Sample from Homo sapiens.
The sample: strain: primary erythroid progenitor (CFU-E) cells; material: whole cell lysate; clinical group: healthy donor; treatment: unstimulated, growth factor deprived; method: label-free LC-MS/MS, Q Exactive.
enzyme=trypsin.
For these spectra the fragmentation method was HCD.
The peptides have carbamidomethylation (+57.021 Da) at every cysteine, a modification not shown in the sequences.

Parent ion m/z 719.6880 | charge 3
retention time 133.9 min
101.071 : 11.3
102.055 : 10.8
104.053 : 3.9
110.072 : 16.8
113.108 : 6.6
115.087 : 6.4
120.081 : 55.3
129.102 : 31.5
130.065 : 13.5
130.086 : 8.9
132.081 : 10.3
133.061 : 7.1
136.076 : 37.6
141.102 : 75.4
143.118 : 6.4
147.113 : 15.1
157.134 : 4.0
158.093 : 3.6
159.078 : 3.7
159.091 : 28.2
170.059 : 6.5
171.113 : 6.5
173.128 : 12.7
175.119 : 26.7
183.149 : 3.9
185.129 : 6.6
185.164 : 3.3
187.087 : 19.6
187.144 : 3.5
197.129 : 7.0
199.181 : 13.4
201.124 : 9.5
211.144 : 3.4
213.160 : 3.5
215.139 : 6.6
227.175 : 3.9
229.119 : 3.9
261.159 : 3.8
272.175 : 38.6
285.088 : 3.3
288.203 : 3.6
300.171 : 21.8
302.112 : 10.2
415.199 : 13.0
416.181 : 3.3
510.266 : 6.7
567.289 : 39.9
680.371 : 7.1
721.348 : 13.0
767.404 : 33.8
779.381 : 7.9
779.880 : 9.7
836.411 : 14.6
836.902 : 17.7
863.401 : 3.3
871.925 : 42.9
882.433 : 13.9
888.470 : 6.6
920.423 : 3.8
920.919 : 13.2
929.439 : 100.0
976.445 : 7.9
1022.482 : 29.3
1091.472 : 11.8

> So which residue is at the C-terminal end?
R = arginine.

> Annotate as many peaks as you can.
y(1) 175.119
y(4) 510.266
y(5) 567.289
y(6) 680.371
y(7) 767.404
y(8) 882.433
y(14)++ 779.381
y(15)++ 836.411
y(16)++ 871.925
y(17)++ 929.439
y(18)++ 1022.482
b(2) 300.171
b(3) 415.199
y(1)-NH3 158.093
y(17)-NH3++ 920.919
a(2) 272.175
LG-CO internal 143.118
LG internal 171.113
SL-CO internal 173.128
SL internal 201.124
LD internal 229.119
FL internal 261.159
WD internal 302.112
imm(F) 120.081
imm(W) 159.091
y(14)++ 13C 779.880

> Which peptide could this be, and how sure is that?
IWDANGSRDFLDSLGFSTR 99%